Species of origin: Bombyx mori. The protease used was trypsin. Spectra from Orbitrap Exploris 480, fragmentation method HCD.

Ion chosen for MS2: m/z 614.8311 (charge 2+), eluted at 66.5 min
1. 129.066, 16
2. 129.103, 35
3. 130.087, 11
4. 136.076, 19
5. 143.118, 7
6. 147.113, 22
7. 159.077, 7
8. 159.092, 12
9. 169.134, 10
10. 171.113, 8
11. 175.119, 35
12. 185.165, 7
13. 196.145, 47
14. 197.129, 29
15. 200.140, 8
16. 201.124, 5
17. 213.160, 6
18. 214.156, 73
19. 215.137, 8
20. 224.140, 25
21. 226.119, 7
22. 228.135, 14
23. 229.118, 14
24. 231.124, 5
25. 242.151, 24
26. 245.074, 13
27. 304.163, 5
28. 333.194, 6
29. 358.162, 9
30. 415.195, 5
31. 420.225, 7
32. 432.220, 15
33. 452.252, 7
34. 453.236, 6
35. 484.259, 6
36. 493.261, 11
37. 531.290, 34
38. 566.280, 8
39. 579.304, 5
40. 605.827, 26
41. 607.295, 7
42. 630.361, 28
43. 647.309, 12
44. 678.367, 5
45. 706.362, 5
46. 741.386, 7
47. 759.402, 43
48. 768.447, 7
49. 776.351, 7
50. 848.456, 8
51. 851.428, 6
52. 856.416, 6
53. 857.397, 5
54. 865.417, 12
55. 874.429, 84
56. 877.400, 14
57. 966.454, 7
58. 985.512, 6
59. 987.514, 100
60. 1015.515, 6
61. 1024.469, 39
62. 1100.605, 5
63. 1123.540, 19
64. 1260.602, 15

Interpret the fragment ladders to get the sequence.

Neutral precursor mass: 1227.648 Da, from m/z 614.8311 at charge 2+.

y ladder (C-terminus first), start = water + proton (19.018):
y1 175.119: +156.101 = R
y2 304.163: +129.044 = E
y3 432.220: +128.057 = Q
y4 531.290: +99.070 = V
y5 630.361: +99.071 = V
y6 759.402: +129.041 = E
y7 874.429: +115.027 = D
y8 987.514: +113.085 = L/I
y9 1100.605: +113.091 = L/I
Step from the last y ion to MH+: 128.05 = Q

QIIDEVVQER matches; calculated mass 1227.646 Da. The masses do not tell L from I, so that choice is not read from the ladders.

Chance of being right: 0.99
Peaks accounted for: 175.119 = y1 | 201.124 = int(ID-CO) | 214.156 = a2 | 224.140 = b2-H2O | 229.118 = int(ID) | 242.151 = b2 | 304.163 = y2 | 358.162 = int(IDE) | 415.195 = y3-NH3 | 432.220 = y3 | 452.252 = b4-H2O | 453.236 = b4-NH3 | 531.290 = y4 | 605.827 = parent-H2O++ | 630.361 = y5 | 741.386 = y6-H2O | 759.402 = y6 | 856.416 = y7-H2O | 857.397 = y7-NH3 | 874.429 = y7 | 987.514 = y8 | 1100.605 = y9
Further peaks fit a co-eluting peptide: IGGVQQHVFTEGMHFR [z=3] - 171.113 = b2 | 228.135 = b3 | 647.309 = y5 | 776.351 = y6 | 877.400 = y7 | 1024.469 = y8 | 1123.540 = y9 | 1260.602 = y10